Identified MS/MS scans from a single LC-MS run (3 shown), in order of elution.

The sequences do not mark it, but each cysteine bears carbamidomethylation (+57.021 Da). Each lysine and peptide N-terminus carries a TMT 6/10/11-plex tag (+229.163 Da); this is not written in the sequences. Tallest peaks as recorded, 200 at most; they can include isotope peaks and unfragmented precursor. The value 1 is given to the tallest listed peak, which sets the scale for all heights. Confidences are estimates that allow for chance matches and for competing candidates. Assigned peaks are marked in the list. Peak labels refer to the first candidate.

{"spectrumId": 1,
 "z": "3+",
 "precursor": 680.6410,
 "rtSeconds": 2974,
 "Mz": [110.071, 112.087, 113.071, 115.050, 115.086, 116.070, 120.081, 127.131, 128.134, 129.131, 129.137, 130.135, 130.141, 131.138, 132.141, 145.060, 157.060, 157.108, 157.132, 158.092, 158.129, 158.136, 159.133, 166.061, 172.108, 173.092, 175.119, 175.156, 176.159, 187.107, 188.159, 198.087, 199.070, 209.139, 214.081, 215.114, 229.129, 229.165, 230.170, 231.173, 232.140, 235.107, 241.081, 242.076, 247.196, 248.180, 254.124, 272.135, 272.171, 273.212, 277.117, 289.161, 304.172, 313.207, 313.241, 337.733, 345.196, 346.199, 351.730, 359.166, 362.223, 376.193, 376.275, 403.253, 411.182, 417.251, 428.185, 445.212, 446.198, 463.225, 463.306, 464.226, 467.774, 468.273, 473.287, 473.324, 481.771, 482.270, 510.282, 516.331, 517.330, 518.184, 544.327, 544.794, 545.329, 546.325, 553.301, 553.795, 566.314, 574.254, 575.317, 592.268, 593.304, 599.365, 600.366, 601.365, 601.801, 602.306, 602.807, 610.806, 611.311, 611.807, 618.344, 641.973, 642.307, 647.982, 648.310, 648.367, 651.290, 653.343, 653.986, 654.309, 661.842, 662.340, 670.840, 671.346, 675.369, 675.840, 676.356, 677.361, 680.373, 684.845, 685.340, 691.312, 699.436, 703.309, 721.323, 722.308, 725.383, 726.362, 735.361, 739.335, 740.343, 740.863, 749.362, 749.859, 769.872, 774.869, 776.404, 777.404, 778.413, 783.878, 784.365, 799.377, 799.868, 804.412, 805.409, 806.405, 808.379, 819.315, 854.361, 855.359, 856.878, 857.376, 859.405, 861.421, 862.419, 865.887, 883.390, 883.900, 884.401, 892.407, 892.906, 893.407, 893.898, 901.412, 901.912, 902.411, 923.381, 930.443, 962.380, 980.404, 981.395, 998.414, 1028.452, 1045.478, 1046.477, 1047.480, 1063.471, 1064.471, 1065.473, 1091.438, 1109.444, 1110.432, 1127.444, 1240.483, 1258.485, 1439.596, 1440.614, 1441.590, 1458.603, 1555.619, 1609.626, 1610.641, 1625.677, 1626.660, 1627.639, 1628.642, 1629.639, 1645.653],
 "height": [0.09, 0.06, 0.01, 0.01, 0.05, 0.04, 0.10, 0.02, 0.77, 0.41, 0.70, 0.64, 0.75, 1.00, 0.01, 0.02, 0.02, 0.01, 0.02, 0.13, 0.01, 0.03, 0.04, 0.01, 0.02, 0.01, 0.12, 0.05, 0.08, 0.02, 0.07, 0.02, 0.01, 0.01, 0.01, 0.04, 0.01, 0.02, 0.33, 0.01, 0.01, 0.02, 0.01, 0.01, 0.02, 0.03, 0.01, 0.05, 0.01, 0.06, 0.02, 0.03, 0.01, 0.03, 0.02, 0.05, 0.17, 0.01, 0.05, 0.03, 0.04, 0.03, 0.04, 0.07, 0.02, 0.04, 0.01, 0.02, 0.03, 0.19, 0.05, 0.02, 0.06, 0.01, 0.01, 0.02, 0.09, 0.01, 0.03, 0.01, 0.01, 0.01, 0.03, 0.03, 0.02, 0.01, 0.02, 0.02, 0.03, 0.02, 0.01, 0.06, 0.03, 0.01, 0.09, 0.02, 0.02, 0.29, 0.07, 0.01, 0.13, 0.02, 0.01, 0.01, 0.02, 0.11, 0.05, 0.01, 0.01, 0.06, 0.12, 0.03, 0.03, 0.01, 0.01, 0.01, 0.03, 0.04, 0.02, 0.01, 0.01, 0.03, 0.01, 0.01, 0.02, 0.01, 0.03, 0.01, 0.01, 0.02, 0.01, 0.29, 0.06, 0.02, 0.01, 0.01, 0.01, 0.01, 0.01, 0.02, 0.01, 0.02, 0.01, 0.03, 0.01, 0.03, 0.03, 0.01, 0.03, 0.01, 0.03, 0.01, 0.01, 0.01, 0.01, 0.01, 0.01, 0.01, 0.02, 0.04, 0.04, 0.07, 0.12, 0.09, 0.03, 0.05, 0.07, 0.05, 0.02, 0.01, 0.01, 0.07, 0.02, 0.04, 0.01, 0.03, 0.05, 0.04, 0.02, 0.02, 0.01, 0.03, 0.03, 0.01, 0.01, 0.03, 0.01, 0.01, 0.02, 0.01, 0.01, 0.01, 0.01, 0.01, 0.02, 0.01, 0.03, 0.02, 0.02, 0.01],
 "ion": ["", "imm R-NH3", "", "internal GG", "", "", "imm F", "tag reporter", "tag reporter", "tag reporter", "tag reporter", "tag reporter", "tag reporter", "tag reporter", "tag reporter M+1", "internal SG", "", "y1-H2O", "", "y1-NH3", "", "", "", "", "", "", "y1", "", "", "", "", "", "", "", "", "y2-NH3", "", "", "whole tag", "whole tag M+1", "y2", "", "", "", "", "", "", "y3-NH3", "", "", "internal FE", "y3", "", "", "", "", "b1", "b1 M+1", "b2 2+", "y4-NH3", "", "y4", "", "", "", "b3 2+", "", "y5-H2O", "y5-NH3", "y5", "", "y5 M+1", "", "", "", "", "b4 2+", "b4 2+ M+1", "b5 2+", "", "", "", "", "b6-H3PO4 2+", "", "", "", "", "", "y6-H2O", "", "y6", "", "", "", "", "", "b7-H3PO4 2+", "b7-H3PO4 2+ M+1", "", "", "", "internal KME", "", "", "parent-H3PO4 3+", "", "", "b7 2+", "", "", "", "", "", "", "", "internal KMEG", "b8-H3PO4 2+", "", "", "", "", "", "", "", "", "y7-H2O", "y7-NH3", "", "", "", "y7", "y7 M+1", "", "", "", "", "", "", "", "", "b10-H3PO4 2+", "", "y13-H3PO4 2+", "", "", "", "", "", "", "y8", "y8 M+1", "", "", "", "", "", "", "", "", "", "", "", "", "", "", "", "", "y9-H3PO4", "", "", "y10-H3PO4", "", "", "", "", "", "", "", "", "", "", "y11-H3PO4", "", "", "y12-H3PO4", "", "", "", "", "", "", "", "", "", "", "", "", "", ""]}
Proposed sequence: DKMEGS[Phospho]DFESSGGR - confident, 99%

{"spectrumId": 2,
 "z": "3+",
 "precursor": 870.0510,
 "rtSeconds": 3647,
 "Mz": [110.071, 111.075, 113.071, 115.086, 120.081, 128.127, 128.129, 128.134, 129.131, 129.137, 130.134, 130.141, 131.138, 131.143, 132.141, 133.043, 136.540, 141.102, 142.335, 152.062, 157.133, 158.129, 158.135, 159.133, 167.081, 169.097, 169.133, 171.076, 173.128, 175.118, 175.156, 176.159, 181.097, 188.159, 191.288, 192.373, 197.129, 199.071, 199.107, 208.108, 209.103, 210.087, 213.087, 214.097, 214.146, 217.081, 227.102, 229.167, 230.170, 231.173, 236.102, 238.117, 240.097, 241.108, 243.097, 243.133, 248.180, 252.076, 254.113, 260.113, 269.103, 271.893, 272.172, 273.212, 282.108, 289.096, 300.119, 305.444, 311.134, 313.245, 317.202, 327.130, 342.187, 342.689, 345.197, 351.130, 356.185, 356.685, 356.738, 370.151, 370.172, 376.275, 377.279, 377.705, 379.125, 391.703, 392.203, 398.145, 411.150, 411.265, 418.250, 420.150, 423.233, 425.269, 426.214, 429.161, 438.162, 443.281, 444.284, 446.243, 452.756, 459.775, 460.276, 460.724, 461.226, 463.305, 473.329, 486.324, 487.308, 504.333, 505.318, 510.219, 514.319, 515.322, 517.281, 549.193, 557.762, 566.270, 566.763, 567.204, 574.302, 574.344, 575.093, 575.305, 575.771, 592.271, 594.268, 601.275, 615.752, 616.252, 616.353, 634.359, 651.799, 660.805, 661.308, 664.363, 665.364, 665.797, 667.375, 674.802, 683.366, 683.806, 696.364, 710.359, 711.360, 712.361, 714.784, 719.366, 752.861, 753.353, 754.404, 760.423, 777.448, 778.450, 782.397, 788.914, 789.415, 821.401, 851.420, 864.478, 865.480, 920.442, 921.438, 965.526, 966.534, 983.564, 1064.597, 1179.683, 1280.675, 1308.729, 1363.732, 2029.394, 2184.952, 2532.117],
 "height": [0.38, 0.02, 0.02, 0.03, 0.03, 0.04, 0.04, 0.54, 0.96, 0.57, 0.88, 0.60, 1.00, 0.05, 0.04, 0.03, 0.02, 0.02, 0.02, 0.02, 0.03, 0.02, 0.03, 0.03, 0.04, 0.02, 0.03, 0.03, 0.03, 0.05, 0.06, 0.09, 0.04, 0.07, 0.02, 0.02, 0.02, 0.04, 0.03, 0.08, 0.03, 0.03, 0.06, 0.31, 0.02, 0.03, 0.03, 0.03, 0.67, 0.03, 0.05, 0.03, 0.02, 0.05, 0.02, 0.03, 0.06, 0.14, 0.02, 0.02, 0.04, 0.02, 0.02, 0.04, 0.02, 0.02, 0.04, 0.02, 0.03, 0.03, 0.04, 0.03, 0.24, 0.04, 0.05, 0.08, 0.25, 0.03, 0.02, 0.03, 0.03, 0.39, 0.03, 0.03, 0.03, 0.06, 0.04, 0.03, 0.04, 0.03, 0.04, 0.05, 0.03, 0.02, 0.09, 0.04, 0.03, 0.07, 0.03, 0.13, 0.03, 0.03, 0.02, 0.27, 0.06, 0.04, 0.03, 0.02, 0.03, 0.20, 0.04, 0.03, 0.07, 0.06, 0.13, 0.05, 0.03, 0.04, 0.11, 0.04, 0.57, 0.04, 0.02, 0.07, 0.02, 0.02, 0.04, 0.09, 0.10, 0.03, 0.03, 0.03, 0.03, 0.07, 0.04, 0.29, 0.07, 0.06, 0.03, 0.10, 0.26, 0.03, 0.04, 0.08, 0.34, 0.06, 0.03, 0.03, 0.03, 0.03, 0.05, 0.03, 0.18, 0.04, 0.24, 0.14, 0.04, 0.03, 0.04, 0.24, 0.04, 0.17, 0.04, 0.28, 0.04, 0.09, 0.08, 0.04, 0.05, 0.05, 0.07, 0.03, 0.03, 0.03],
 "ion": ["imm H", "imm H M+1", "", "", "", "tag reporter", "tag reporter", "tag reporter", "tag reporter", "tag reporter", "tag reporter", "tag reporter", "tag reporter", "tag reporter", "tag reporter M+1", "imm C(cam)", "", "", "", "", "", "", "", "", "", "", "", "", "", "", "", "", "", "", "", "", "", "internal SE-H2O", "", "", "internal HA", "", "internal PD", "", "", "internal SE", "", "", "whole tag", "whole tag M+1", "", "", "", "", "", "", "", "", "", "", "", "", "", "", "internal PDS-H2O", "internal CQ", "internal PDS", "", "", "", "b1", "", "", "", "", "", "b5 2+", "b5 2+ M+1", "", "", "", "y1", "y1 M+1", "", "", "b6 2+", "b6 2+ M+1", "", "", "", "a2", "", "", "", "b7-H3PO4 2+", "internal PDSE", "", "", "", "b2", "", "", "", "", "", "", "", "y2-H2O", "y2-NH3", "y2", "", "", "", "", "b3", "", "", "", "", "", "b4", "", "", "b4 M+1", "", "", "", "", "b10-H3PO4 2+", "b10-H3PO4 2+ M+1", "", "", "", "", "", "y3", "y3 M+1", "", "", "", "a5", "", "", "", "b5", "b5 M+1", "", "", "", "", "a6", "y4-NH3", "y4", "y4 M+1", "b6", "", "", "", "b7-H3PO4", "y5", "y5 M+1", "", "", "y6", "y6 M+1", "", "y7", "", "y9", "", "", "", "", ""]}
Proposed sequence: SEAGHAS[Phospho]S[Phospho]PDSEVTSLCQK - confident, 99%

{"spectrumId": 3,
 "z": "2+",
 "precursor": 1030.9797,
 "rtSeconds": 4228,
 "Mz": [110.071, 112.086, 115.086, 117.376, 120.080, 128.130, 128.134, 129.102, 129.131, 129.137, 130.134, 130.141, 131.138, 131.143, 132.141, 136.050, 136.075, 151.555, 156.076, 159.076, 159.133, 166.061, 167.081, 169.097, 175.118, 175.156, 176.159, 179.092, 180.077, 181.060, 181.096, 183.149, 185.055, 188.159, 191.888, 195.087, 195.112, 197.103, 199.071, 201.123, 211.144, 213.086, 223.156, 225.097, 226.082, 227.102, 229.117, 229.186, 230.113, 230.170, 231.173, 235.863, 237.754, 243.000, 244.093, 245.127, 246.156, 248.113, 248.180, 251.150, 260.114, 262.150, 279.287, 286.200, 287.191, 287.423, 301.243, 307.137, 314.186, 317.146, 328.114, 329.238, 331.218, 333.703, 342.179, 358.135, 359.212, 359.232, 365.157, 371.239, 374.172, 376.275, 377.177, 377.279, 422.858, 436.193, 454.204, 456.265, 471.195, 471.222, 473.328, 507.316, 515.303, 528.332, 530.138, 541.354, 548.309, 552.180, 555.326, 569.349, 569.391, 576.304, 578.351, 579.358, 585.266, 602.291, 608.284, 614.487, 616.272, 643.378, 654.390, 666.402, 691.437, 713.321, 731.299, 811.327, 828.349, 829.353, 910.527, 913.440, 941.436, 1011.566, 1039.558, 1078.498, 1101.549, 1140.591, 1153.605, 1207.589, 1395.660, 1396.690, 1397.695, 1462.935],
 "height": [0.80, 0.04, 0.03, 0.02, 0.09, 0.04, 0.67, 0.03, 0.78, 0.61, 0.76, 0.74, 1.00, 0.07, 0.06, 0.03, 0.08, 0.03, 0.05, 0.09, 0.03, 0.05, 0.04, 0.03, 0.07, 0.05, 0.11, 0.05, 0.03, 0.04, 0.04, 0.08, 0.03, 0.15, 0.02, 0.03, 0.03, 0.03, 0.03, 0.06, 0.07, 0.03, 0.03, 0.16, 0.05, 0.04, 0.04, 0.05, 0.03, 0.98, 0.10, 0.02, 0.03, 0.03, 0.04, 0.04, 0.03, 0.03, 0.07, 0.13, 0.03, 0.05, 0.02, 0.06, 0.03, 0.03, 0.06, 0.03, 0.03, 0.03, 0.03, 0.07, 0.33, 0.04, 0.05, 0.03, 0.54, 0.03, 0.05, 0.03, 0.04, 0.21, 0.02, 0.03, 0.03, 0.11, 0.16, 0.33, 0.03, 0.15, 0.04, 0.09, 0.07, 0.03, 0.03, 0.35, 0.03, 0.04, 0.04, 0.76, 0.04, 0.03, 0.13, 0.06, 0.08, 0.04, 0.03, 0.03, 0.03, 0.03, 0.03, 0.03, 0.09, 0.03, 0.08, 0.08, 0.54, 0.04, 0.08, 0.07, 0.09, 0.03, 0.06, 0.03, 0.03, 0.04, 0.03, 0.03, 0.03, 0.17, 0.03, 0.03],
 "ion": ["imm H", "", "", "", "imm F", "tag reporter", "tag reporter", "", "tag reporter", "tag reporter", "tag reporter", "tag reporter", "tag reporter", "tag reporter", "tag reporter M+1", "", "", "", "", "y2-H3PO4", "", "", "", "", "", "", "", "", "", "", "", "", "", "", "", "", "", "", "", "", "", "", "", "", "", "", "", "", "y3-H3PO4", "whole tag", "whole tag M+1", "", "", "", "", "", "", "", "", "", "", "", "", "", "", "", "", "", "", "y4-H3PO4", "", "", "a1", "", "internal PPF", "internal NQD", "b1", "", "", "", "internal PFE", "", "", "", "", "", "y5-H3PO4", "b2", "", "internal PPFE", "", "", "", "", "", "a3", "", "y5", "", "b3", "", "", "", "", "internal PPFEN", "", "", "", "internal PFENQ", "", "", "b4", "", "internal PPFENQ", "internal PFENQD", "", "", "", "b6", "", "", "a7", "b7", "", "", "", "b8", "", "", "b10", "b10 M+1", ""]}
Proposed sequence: EPLPPFENQDIHSAS[Phospho]A - probable, 85%; alternatively EPLPPFENQDIHS[Phospho]ASA - unlikely, 10%

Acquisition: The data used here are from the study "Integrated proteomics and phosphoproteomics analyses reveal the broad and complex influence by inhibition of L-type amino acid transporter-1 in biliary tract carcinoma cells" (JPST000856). Species: Homo sapiens. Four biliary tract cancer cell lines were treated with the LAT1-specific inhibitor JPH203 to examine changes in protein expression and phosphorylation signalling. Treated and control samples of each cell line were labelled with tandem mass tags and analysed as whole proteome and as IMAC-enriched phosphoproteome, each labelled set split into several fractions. Conditions of this sample: strain: KKU-100; material: biliary tract cancer cells; extract: IMAC phosphopeptide enrichment. Cleavage enzyme: trypsin. Spectrometer: Q Exactive.